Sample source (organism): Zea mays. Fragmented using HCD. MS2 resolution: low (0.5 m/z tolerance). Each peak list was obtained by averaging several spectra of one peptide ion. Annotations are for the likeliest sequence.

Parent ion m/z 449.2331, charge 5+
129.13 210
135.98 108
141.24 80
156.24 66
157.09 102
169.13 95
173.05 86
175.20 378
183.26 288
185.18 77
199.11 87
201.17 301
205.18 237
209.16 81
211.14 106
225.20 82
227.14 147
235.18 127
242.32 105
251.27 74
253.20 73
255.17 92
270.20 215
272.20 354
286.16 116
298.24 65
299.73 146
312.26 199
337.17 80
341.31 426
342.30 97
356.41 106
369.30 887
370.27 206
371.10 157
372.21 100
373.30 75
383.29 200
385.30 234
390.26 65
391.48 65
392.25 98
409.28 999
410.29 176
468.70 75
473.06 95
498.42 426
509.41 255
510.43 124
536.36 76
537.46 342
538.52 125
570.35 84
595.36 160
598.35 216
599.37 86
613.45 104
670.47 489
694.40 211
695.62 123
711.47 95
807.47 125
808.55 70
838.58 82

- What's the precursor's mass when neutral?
  That works out to 2241.129 Da: (m/z − 1.00728) × 5.

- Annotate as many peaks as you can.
  175.20 y1
312.26 y2
409.28 y3
205.18 y3^2
595.36 y5
298.24 y5^2
694.40 y6
807.47 y7
270.20 b2
369.30 b3
185.18 b3^2
537.46 b5
838.58 b8
392.25 y3-NH3
253.20 b2-NH3
129.13 a1
242.32 a2
341.31 a3
509.41 a5
370.27 b3 M+1
410.29 y3 M+1
538.52 b5 M+1
808.55 y7 M+1

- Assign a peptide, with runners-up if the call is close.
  {"RLVPAEGDPEYAHLVADPHR": "firm, 99%"}

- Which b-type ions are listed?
  b2, b3, b5 and b8.

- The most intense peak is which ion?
  The peak at m/z 409.28 is assigned to y3, which represents the last 3 residues (PHR), charge 1+.